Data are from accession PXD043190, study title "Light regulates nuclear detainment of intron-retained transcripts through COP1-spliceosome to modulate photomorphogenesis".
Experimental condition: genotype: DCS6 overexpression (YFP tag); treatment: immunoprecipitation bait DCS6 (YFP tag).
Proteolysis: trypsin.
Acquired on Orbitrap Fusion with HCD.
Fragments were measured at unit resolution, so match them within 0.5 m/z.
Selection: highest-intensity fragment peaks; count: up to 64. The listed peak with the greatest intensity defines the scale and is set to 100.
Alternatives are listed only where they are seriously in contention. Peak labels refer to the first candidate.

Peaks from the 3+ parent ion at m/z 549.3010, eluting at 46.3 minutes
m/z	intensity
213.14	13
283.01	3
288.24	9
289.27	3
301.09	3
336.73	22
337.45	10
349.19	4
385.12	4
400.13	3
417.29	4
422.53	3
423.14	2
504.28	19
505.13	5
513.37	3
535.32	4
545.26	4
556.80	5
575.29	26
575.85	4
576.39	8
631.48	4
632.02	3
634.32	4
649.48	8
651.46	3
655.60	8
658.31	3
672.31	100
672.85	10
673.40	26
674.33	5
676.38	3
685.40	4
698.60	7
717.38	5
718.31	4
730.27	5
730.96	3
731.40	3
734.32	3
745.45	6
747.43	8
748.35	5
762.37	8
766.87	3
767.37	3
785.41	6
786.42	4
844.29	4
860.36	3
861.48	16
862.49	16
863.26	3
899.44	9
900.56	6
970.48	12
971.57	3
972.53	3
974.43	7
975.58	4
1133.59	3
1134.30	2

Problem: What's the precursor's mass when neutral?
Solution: Multiplying (m/z − 1.00728) by 3 gives a neutral mass of 1644.881 Da.

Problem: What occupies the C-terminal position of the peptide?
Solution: Arginine, written R.

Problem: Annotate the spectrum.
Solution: {"b2": 213.14, "y2": 288.24, "y6^2": 336.73, "b4": 385.12, "y3": 417.29, "y4": 504.28, "y4 M+1": 505.13, "b5": 513.37, "y5": 575.29, "y11^2": 631.48, "b6-H2O": 658.31, "y6": 672.31, "b6": 676.38, "y13^2": 717.38, "b7": 747.43, "y14^2": 766.87, "y7": 785.41, "y7 M+1": 786.42, "b8": 861.48, "y8": 899.44, "y8 M+1": 900.56, "y9": 970.48, "y9 M+1": 971.57, "b9": 974.43, "b9 M+1": 975.58, "y10": 1133.59}

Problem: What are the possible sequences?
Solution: LVGDKYANLPASEIR
Certainty: 99%

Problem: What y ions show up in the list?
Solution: y2, y3, y4, y5, y6, y7, y8, y9, y10, y11, y13 and y14.

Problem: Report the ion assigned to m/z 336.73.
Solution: Peak at m/z 336.73, assigned y6^2: the last 6 residues (PASEIR), charge 2+.

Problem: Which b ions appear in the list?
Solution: b2, b4, b5, b6, b7, b8 and b9.

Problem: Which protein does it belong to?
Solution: Fatty-acid-binding protein 1 (FAP1, Q9M1X2), residues 130 to 144.